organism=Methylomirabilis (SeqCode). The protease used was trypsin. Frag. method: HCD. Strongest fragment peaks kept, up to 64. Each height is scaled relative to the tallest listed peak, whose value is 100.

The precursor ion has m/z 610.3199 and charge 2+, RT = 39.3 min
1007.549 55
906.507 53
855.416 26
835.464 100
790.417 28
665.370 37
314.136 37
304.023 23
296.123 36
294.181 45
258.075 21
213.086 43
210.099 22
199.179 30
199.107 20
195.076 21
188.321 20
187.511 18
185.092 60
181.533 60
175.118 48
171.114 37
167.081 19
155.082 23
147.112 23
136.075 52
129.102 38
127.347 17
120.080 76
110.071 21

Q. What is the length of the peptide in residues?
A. It has 13 residues.

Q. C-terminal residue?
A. K = lysine.

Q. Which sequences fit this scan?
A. {"DPTAGLGSVGAFK": "99%"}

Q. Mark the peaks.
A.
Imm-F 120.080
y1-18 129.102
y1 147.112
int(GL) 171.114
a2 185.092
b2-18 195.076
int(PT) 199.107
b2 213.086
y2 294.181
b3-18 296.123
b3 314.136
y7 665.370
y9 835.464
b10 855.416
y10 906.507
y11 1007.549

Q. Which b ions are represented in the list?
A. b2, b3 and b10.

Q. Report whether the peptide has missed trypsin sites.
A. None were missed.

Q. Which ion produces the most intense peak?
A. The identity of the m/z 835.464 peak is y9: the last 9 residues (GLGSVGAFK), charge 1+.